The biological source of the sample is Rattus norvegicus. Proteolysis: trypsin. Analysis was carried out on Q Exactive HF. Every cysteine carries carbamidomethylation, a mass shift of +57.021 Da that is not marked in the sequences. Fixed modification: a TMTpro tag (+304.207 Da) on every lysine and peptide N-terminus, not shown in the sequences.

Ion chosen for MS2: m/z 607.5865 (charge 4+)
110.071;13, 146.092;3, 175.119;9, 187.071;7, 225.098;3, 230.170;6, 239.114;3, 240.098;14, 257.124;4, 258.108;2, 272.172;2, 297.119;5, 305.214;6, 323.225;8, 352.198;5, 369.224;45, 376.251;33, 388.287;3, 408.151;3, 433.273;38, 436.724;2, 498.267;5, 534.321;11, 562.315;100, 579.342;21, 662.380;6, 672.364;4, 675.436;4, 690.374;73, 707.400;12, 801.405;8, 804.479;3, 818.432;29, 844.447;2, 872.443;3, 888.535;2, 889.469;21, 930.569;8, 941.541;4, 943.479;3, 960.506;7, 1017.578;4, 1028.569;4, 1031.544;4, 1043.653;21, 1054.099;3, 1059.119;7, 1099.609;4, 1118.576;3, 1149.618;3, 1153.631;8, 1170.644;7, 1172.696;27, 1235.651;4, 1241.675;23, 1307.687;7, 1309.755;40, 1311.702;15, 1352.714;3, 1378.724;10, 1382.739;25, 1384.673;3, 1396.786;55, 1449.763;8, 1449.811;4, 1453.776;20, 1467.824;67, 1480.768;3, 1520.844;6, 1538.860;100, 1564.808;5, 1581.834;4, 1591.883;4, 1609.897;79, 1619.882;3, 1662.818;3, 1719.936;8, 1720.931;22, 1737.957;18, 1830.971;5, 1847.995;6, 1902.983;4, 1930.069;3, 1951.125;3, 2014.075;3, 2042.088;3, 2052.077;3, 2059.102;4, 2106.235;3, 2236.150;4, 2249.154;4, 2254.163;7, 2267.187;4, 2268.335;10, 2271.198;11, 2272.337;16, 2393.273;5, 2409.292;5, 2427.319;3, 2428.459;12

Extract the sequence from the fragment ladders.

The precursor, m/z 607.5865 with charge state 4+, has neutral mass 2426.317 Da.

The y-ion series, read from the C-terminus, with a start of 19.018 (water plus a proton):
y1 175.119: +156.101 = R
y2 272.172: +97.053 = P
y3 369.224: +97.052 = P
y4 498.267: +129.043 = E
y5 930.569: +432.302 = K(+304.21)
y6 1043.653: +113.084 = L/I
y7 1172.696: +129.043 = E
y8 1309.755: +137.059 = H
y9 1396.786: +87.031 = S
y10 1467.824: +71.038 = A
y11 1538.860: +71.036 = A
y12 1609.897: +71.037 = A
y13 1737.957: +128.060 = Q
y 2052.077: +314.120 = perhaps Q + W (order unknown)
Spacing between the final y ion and MH+: 375.25 = A with the terminal +304.21

b ladder, starting at 1.007 for a proton, read from the N-terminus:
b1 376.251: +375.244 = A with the terminal +304.21
b2 433.273: +57.022 = G
b3 562.315: +129.042 = E
b4 690.374: +128.059 = Q
b5 818.432: +128.058 = Q
b6 889.469: +71.037 = A
b7 960.506: +71.037 = A
b8 1031.544: +71.038 = A
b9 1118.576: +87.032 = S
b11 1384.673: +266.097 = perhaps E + H (order unknown)
b13 1930.069: +545.396 = perhaps K(+304.21) + L/I (order unknown)
b14 2059.102: +129.033 = E
Difference between MH+ less water and the last b ion: 350.21 = an open gap

Calculated mass 2426.316 Da; matched peptide AGEQQAAASHELKEPPR. The steps do not tell L from I, so the letters chosen there are not shown by the ladders.

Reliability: 99%
Fragment matches: 110.07 -> immonium H, 175.12 -> y1+, 187.07 -> int GE, 225.10 -> int SH, 240.10 -> int EQ-H2O, 257.12 -> int QQ, 258.11 -> int EQ, 272.17 -> y2+, 305.21 -> intact tag, 352.20 -> y3-NH3+, 369.22 -> y3+, 376.25 -> b1+, 433.27 -> b2+, 498.27 -> y4+, 534.32 -> a3+, 562.32 -> b3+, 662.38 -> a4+, 672.36 -> b4-H2O+, 675.44 -> int ELK, 690.37 -> b4+, 801.41 -> b5-NH3+, 804.48 -> int ELKE, 818.43 -> b5+, 872.44 -> b6-NH3+, 889.47 -> b6+, 930.57 -> y5+, 943.48 -> b7-NH3+, 960.51 -> b7+, 1031.54 -> b8+, 1043.65 -> y6+, 1118.58 -> b9+, 1172.70 -> y7+, 1309.76 -> y8+, 1384.67 -> b11+, 1396.79 -> y9+, 1449.81 -> y10-H2O+, 1467.82 -> y10+, 1520.84 -> y11-H2O+, 1538.86 -> y11+, 1591.88 -> y12-H2O+, 1609.90 -> y12+, 1719.94 -> y13-H2O+, 1720.93 -> y13-NH3+, 1737.96 -> y13+, 1848.00 -> y14-H2O+, 1930.07 -> b13+, 2042.09 -> b14-NH3+, 2052.08 -> y16+, 2059.10 -> b14+, 2427.32 -> precursor+